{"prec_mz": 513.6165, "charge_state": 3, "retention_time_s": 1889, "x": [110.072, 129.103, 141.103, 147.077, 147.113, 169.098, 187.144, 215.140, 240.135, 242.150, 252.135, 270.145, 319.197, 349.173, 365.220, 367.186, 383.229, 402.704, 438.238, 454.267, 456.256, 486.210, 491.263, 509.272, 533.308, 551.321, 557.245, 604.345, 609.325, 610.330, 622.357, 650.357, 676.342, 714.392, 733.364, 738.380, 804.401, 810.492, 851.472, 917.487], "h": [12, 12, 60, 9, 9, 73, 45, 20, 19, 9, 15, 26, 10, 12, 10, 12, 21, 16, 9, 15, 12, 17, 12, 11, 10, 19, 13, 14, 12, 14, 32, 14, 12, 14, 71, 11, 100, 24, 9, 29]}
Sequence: APAPATLIAGGYHATK 99%
Theoretical neutral mass: 1537.8253 Da
Share of listed intensity explained: 80%
Protein match: Iron-regulated protein (GPY51_00955, A0A6L9JE22)
Position in protein: 236-251
Precursor neutral mass: 1537.828 Da
Residues the ladder does not order: A1-P2, P4-T6, G11-Y12, A14-T15
Marked peaks: 110.07 = immonium H | 129.10 = y1-H2O | 141.10 = a2 | 147.11 = y1 | 169.10 = b2 | 187.14 = int(TL-CO) | 215.14 = int(TL) | 240.14 = b3 | 242.15 = int(IAG) | 252.14 = int(PAT-H2O) | 270.15 = int(PAT) | 319.20 = y3 | 367.19 = y7^2 | 383.23 = int(PATL) | 402.70 = y8^2 | 438.24 = int(PAPAT) | 456.26 = y4 | 491.26 = b6-H2O | 509.27 = b6 | 551.32 = int(PAPATL) | 604.35 = b7-H2O | 622.36 = b7 | 650.36 = y13^2 | 676.34 = y6 | 733.36 = y7 | 804.40 = y8 | 917.49 = y9

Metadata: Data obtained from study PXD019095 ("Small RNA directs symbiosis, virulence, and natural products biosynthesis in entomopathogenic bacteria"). The sample material stems from Photorhabdus laumondii. The enzyme used for digestion was trypsin. Measurements were performed with Q Exactive as the instrument.